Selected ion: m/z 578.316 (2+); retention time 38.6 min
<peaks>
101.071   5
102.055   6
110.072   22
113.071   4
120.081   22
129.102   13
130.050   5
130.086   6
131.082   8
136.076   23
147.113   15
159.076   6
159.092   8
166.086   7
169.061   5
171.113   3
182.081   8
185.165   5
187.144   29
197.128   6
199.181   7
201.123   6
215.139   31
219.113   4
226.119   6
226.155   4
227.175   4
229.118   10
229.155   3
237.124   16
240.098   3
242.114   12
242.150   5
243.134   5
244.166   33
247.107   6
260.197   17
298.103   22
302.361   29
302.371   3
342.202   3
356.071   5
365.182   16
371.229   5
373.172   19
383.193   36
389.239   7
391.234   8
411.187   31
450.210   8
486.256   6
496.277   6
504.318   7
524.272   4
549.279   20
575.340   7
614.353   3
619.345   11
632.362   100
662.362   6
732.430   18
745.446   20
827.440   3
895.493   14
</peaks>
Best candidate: (pyro)-QGELIGSVEIK (confidence 0.99)
PTMs: cyclisation to pyroglutamate on the N-terminus; Intensity explained: 41%; Residues whose order the peaks leave open: Q1-G2, S7-V8
Annotation:
mz,ion
101.071,imm Q
102.055,imm E
129.102,y1-H2O
130.086,y1-NH3
147.113,y1
169.061,b2
260.197,y2
298.103,b3
342.202,internal VEI
371.229,y3-H2O
373.172,internal GSVE
383.193,a4
389.239,y3
411.187,b4
496.277,a5
524.272,b5
575.340,y5
614.353,y6-H2O
632.362,y6
745.446,y7

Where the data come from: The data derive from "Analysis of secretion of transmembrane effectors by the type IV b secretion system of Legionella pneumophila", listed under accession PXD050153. Species of origin: Legionella pneumophila. Digestion: trypsin. Fragmentation was carried out by HCD, with Q Exactive as the instrument.